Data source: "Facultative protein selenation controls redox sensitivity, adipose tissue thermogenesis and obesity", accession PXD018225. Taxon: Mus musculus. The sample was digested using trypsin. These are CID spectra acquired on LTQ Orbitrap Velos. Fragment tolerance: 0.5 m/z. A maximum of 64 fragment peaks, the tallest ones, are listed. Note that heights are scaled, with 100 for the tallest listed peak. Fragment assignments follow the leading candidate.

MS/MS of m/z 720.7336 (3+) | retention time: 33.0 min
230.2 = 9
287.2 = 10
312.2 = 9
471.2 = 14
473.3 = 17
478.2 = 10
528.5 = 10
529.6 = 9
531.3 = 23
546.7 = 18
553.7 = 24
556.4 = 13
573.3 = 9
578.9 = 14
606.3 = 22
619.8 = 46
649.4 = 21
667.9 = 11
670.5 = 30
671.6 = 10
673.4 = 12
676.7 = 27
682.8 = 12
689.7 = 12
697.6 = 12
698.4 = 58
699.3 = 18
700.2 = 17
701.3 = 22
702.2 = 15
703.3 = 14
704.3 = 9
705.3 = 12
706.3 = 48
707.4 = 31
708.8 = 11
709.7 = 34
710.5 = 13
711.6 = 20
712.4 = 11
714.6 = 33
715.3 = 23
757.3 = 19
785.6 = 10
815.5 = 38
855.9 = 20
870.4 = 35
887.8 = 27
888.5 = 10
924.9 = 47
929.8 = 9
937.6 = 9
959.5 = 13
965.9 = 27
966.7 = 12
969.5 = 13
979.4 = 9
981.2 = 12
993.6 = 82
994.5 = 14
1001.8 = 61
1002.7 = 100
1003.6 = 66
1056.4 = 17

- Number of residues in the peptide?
  It has 18 residues.

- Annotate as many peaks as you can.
  287.2 b1
531.3 y4
556.4 b4
670.5 b5
671.6 b5 M+1
757.3 b6 or y6-NH3
815.5 b14²⁺
929.8 b16²⁺
937.6 y17²⁺
959.5 b8
969.5 y8-NH3
993.6 b17²⁺

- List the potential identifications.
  {"(tmt)-GVGLNSTTQSVLSRPMQR": "99%"}

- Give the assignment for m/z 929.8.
  The ion b16²⁺ gives the peak at m/z 929.8; it corresponds to the first 16 residues (GVGLNSTTQSVLSRPM), charge 2+.

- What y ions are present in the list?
  y4 and y17.

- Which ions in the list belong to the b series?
  b1, b4, b5, b8, b14, b16 and b17.